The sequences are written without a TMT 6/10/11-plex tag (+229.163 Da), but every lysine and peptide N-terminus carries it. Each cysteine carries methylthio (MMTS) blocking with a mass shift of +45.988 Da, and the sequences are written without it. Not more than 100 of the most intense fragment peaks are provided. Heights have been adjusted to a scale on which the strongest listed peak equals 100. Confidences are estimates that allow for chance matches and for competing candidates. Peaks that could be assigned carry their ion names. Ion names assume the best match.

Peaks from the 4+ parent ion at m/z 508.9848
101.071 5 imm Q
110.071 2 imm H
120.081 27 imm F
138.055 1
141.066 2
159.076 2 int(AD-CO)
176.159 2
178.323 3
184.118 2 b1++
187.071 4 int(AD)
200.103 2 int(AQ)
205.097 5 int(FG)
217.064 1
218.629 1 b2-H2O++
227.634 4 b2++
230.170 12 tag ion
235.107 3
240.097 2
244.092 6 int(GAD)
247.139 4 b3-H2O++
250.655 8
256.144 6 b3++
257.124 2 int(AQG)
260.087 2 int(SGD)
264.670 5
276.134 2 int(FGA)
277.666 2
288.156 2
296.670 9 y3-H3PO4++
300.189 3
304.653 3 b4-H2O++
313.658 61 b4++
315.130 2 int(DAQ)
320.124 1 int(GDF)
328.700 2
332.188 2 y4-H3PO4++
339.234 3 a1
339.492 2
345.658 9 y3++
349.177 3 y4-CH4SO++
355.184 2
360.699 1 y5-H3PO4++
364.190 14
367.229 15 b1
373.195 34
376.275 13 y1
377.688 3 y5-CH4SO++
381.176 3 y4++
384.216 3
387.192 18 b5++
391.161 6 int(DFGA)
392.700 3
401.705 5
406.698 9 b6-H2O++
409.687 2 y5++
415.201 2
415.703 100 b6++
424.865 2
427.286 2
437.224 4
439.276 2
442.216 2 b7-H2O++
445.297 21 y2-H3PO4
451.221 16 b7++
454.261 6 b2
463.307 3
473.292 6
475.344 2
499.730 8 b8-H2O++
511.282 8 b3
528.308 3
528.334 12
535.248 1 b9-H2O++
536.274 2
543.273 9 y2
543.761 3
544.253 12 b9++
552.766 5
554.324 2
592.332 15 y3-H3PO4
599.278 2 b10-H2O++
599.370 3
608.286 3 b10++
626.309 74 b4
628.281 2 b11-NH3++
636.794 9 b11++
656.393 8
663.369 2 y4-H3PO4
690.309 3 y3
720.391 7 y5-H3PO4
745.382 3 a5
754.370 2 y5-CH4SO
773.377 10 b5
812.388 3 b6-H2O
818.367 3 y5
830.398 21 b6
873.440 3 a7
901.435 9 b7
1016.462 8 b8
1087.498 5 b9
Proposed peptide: HSGDFGADAQGAM[+15.9949]S[+79.9663]K (very high)
Mods: oxidation on M13 and phosphorylation on S14
Theoretical neutral mass: 2031.9127 Da
Precursor mass error: -1.3 ppm
Explained intensity: 80%
Cleavages seen: 14 of 14
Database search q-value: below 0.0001
Organism: Mus musculus
Observed mass: 2031.910 Da

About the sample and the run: The sample derives from Mus musculus. Sample conditions: strain: C57BL/6J; material: quadriceps muscle; extract: TiO2 phosphopeptide enrichment (acetyl-lysine flow-through); sex: female; mixed groups: young, aged, aged + Corylin, pooled reference. Enzymatic digestion was performed using trypsin. Data were collected on Orbitrap Fusion Lumos.